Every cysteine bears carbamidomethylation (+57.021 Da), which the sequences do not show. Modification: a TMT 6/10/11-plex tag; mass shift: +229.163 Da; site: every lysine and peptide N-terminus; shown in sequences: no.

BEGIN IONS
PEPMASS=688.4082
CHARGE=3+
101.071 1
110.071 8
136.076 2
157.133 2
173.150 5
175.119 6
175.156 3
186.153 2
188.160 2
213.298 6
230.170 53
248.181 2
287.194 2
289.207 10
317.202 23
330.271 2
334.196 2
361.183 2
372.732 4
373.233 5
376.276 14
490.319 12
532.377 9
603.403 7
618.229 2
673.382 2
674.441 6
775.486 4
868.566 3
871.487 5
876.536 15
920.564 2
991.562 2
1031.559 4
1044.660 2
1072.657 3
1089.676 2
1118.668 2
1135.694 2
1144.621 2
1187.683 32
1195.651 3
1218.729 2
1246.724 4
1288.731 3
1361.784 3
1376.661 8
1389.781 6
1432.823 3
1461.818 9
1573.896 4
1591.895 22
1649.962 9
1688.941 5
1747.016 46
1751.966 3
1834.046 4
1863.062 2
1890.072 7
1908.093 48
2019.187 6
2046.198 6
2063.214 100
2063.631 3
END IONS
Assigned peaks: 376.276: y(1) +K; 490.319: y(2) +N; 603.403: y(3) +I; 674.441: y(4) +A; 775.486: y(5) +T; 876.536: y(6) +T; 991.562: y(7) +D; 1195.651: y(9) +GF; 1649.962: y(11) +PK; 1747.016: y(12) +P; 317.202: b(1) +S; 868.566: b(4) +PPK; 1072.657: b(6) +GF; 1187.683: b(7) +D; 1288.731: b(8) +T; 1389.781: b(9) +T; 1573.896: b(11) +AI; 289.207: a(1); 1044.660: a(6); 1361.784: a(9); 2063.214: parent; 871.487: int. PPKGFD; 230.170: cleaved tag
Peptide: SPPKGFDTTAINK
Confidence: confident
Mods: only the fixed ones
Precursor mass error: -0.2 ppm
Explained intensity: 63%
Backbone bonds with an ion: 10 of 12
Measured neutral mass: 2062.203 Da
Stretches of unproven order: P3-K4, G5-F6

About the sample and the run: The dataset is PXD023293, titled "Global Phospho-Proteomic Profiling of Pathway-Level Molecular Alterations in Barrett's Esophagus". The sample was sourced from Homo sapiens. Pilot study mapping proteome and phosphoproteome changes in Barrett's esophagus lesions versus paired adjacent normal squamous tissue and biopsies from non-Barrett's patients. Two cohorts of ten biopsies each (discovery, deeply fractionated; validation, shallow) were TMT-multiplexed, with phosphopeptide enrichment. Experimental condition: material: esophageal biopsy; multiplexed: Barrett's esophagus, paired adjacent normal and non-Barrett's control biopsies. Cleaved with trypsin. Which instrument? Q Exactive HF-X. Charge deconvolution was applied to those fragments whose charge was readable.